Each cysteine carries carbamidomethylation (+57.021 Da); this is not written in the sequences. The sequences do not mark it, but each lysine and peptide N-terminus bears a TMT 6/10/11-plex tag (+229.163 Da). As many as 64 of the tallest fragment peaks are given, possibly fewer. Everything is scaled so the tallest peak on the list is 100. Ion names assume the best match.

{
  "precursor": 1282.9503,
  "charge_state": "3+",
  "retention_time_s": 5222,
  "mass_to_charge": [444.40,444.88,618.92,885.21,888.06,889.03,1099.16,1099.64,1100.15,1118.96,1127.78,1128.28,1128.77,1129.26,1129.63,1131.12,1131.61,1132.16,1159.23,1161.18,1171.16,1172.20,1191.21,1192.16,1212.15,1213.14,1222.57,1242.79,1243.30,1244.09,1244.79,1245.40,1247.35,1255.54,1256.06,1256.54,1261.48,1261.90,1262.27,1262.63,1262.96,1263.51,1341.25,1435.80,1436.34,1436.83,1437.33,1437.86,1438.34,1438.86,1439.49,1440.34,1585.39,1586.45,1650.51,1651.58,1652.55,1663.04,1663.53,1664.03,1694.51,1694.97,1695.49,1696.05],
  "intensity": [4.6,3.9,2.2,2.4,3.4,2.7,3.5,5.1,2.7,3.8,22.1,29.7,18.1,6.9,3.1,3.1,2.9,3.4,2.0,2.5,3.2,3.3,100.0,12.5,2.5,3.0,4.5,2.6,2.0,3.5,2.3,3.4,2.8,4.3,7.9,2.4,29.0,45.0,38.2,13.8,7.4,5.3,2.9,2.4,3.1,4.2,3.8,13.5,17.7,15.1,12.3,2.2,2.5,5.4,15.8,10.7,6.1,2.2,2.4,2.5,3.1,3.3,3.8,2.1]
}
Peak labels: no assignments
Call: unassigned
Neutral mass: 3845.829 Da

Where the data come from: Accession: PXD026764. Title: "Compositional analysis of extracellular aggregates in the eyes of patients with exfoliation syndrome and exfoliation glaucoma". Species of origin: Homo sapiens. The sample: material: lens capsule; fraction: 29% acetonitrile elution step. Proteins were digested with trypsin. Instrument used: Orbitrap Fusion. Fragmentation used: CID. MS2 resolution: low (0.5 m/z tolerance).